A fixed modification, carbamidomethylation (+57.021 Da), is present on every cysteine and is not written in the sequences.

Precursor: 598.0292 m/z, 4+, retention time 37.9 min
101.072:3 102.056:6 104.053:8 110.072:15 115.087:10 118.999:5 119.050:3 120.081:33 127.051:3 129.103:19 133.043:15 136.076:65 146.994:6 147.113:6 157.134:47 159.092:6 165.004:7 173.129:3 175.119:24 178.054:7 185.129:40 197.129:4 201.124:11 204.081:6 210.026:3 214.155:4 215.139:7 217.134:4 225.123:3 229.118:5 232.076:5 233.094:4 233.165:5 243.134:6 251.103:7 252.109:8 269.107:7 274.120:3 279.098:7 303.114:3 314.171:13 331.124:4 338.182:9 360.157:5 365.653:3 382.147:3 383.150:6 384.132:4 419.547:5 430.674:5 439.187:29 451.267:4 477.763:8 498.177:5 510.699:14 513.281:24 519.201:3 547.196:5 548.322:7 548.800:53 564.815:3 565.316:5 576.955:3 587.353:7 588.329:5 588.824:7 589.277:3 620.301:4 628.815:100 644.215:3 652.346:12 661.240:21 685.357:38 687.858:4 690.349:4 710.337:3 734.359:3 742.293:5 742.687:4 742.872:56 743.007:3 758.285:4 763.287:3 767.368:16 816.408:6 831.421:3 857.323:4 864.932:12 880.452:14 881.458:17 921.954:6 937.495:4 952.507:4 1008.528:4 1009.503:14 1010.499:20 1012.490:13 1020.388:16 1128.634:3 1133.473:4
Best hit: YDMHNPFDICAASYRPIYR 99%
Chemical formula: C107H153N29O30S2
Monoisotopic mass: 2388.0780 Da
Precursor mass error: +4.1 ppm
Matched intensity: 60%
Bonds covered: 15 of 18
Source protein: Coatomer subunit alpha (COPA, P53621)
Protein positions: 1160-1178
Taxon: Homo sapiens
Peaks accounted for: {"175.119": "y1", "338.182": "y2", "451.267": "y3", "548.322": "y4", "477.763": "y7++", "513.281": "y8++", "548.800": "y9++", "628.815": "y10++", "419.547": "y10+++", "685.357": "y11++", "742.872": "y12++", "816.408": "y13++", "864.932": "y14++", "576.955": "y14+++", "921.954": "y15++", "742.687": "y18+++", "279.098": "b2", "547.196": "b4", "661.240": "b5", "331.124": "b5++", "1020.388": "b8", "510.699": "b8++", "1133.473": "b9", "937.495": "y7-NH3", "1008.528": "y8-NH3", "620.301": "y10-NH3++", "734.359": "y12-NH3++", "644.215": "b5-NH3", "251.103": "a2", "382.147": "a3", "519.201": "a4", "201.124": "int(DI-CO)", "204.081": "int(CA-CO)", "229.118": "int(DI)", "232.076": "int(CA)", "252.109": "int(HN)", "269.107": "int(MH)", "274.120": "int(IC)", "303.114": "int(CAA)", "360.157": "int(PFD)", "383.150": "int(MHN)", "384.132": "int(DMH)", "498.177": "int(DMHN)", "104.053": "imm. M", "110.072": "imm. H", "120.081": "imm. F", "133.043": "imm. C(cam)", "136.076": "imm. Y"}

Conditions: Species sampled: Homo sapiens. Sample details: strain: HUVEC; material: endothelial cell lysate immunoprecipitate; treatment: VEGF; time: 60 min; method: nanoLC-MS/MS Q Exactive, label-free DDA. MS2 fragmentation method: HCD.